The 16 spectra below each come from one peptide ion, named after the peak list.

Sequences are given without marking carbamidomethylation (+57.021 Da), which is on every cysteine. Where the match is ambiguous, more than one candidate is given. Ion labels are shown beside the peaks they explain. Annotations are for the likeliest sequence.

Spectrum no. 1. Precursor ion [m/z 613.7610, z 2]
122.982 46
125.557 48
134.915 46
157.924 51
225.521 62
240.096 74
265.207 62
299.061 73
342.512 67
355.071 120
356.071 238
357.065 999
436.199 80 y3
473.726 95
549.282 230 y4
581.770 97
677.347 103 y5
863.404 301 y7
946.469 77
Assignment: SEM(ox)GEQLCTR
Estimated confidence: very likely
Competing matches: nothing close

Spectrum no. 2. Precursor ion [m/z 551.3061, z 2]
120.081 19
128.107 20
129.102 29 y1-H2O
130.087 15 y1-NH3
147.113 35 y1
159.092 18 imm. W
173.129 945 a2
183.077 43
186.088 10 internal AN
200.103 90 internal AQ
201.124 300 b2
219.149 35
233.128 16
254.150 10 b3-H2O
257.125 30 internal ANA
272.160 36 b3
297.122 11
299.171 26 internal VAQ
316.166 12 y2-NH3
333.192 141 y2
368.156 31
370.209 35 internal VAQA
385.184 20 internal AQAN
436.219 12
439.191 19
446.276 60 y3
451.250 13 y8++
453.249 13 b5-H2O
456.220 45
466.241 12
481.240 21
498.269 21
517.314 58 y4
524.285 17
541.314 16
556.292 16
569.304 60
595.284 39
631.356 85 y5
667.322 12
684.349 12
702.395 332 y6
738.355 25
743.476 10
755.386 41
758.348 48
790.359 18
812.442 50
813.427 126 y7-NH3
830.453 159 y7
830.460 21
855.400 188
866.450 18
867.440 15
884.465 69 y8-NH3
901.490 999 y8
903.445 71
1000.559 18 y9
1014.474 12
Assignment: TVAQANALWK
Estimated confidence: near certain
Competing matches: nothing close

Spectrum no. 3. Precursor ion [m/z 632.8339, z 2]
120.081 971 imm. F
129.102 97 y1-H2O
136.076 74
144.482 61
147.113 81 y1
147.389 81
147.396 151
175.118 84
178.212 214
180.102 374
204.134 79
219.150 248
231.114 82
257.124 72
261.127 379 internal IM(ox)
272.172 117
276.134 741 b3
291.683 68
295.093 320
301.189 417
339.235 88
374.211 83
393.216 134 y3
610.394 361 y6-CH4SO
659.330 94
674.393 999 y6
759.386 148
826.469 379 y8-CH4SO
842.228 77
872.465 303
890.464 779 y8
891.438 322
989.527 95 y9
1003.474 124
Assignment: GAFVSEPAIM(ox)VK
Estimated confidence: very likely
Competing matches: nothing close

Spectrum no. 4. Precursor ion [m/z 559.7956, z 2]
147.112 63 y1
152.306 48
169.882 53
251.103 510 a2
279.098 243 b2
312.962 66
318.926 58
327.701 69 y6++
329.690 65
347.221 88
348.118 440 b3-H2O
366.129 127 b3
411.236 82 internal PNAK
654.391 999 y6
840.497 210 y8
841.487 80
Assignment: DYSVPNAKPK
Estimated confidence: very likely
Competing matches: nothing close

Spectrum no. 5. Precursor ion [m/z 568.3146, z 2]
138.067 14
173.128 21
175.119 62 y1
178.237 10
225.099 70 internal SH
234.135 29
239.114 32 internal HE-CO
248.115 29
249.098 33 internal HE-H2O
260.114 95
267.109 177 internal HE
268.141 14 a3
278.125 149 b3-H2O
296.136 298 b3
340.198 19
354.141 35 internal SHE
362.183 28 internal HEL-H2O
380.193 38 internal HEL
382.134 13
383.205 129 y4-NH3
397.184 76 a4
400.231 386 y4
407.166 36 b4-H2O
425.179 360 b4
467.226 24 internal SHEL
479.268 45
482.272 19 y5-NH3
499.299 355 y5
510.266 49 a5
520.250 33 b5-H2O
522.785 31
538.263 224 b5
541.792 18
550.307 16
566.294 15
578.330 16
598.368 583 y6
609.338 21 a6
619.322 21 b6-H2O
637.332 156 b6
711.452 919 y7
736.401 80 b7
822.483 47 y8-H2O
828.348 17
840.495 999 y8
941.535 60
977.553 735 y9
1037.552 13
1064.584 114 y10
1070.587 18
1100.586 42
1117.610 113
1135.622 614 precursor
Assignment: ASHELVVPGAR
Estimated confidence: near certain
Competing matches: nothing close

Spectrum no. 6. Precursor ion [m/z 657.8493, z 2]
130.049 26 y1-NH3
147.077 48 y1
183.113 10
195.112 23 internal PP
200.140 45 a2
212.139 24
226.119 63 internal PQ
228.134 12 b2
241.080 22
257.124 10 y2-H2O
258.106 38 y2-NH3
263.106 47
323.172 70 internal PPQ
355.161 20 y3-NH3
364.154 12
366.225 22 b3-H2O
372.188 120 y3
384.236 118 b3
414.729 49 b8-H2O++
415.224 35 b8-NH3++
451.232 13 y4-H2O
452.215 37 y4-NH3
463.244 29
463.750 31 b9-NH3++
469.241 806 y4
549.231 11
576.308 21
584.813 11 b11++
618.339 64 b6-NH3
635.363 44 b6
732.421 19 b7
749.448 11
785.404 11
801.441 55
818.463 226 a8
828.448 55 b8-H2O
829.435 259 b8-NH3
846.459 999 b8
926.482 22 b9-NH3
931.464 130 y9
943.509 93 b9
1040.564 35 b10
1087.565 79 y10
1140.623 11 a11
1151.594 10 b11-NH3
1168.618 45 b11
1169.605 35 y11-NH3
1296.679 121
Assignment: QVRPPGPNPPQQ
Estimated confidence: near certain
Competing matches: nothing close

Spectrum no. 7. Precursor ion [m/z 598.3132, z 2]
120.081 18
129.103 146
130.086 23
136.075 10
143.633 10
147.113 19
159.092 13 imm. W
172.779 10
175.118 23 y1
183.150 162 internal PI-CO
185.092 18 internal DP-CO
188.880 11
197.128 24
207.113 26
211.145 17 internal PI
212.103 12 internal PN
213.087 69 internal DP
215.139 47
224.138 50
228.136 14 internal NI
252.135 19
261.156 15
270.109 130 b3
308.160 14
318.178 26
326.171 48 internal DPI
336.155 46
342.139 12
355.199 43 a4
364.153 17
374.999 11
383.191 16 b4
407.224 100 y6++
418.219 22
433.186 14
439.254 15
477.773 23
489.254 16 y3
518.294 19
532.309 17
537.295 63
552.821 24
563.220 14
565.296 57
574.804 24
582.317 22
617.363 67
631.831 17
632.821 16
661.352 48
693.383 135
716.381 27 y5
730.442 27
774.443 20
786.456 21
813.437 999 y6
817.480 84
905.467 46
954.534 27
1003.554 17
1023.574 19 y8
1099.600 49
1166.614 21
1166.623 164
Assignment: GDPIPNIQWR
Estimated confidence: near certain
Competing matches: nothing close

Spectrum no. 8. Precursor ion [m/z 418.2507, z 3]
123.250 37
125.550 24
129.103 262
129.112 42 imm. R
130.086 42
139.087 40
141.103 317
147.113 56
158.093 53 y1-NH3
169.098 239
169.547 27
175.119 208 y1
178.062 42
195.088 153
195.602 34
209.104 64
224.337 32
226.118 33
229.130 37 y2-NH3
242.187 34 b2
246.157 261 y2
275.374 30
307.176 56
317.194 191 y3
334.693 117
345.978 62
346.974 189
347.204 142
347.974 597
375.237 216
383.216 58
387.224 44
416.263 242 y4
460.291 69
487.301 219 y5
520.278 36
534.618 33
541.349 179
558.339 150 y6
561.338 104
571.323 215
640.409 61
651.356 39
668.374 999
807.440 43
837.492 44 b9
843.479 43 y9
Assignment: IKPAPSTAAVAAR
Estimated confidence: near certain
Competing matches: nothing close

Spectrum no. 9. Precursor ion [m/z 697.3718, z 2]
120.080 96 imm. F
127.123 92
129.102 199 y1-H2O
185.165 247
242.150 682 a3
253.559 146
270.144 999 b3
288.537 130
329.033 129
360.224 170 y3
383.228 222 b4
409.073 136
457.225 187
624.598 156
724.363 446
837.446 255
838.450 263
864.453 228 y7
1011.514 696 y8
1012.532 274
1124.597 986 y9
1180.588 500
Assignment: (ac)-AGVLFEDIFNVK
Estimated confidence: very likely
Competing matches: nothing close

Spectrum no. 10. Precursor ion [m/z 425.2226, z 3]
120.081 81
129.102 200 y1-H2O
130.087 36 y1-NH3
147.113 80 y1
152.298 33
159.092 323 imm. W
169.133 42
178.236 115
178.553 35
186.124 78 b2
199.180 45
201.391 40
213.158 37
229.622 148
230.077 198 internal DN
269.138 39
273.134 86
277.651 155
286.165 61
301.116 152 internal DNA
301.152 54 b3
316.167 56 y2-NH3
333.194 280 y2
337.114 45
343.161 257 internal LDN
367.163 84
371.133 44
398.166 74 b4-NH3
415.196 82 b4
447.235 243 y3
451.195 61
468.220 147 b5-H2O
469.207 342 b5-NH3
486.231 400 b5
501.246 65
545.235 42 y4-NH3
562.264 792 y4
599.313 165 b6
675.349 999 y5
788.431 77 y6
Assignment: GKDNALLDNWK
Estimated confidence: near certain
Competing matches: nothing close

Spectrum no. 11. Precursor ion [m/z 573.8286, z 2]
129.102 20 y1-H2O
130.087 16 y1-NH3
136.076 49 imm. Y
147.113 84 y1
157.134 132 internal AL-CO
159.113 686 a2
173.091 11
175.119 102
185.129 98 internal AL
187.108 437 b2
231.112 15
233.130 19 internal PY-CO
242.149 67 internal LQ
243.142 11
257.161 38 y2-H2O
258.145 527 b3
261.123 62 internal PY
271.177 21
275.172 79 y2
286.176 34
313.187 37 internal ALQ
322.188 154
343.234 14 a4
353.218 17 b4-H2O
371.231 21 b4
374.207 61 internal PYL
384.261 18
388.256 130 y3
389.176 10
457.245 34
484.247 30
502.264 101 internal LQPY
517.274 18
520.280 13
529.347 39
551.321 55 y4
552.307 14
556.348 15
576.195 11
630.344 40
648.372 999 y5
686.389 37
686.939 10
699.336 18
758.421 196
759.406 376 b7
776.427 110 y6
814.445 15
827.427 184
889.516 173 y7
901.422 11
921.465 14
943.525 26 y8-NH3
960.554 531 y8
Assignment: SVALQPYLQK
Estimated confidence: near certain
Competing matches: nothing close

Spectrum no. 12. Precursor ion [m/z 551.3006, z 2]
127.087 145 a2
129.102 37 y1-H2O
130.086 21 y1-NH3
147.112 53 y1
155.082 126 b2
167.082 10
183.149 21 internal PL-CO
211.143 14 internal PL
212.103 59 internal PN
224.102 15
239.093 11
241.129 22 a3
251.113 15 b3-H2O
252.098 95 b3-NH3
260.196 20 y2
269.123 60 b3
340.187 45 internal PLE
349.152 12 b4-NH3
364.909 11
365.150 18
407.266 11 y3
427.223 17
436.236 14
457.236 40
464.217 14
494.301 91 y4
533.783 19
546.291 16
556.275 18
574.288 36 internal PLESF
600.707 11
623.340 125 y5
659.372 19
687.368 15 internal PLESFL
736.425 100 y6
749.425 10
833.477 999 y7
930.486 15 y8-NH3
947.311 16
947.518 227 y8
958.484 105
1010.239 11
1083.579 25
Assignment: GPNPLESFLK
Estimated confidence: near certain
Competing matches: nothing close

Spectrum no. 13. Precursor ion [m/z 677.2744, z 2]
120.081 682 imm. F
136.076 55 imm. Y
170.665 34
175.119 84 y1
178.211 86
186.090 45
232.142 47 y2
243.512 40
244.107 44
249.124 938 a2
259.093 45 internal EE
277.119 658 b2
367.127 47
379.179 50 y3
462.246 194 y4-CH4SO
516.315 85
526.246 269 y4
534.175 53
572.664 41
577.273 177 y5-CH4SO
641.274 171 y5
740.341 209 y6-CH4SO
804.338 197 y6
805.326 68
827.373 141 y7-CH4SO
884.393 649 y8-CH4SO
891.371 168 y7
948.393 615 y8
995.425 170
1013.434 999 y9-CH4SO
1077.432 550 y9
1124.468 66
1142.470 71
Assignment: FEEGSYDFM(ox)GR
Estimated confidence: near certain
Competing matches: nothing close

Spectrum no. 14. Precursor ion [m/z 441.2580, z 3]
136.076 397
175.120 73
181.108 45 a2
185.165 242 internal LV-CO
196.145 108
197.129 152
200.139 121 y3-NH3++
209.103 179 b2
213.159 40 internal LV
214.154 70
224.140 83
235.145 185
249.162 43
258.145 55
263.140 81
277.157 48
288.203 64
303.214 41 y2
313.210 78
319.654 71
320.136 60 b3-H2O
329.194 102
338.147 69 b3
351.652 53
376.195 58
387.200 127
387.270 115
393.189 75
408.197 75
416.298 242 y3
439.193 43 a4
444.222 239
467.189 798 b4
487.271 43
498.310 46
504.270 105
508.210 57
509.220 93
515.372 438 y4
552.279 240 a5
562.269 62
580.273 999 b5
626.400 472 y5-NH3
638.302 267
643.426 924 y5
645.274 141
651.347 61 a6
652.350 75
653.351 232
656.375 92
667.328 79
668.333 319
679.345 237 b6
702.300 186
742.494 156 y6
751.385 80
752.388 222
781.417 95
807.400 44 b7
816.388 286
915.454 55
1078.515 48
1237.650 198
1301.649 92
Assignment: HAEELVQVLRK
Estimated confidence: near certain
Competing matches: nothing close

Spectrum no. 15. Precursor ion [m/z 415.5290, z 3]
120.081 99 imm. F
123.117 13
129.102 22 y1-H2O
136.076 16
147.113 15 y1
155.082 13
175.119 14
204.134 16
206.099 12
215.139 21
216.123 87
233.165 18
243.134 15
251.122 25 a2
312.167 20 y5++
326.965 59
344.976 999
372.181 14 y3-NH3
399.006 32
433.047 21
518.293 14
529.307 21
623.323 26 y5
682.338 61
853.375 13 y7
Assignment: MFLDDPHQNK
Estimated confidence: very likely
Competing matches: nothing close

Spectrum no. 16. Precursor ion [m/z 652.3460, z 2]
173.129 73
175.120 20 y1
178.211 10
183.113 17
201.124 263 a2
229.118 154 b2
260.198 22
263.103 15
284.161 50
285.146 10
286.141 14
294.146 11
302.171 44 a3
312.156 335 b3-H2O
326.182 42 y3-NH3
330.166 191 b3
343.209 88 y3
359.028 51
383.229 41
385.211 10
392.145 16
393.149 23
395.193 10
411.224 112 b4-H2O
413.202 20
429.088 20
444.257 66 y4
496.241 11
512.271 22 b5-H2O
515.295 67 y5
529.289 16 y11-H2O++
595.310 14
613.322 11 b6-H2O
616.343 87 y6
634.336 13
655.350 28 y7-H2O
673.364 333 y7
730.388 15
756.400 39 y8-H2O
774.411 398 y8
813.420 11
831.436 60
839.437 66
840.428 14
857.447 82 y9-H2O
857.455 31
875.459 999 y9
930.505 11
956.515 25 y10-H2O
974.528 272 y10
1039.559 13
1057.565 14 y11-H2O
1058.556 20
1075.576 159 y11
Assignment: DLTVTTGTATPAR
Estimated confidence: near certain
Competing matches: nothing close

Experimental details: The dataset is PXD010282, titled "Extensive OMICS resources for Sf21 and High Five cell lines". Organisms in this study: Spodoptera frugiperda and Trichoplusia ni. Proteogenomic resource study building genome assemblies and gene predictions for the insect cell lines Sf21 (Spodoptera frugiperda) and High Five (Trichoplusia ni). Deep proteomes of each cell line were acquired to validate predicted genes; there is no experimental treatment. Protein cleavage by trypsin. Charge deconvolution was applied to those fragments whose charge was readable.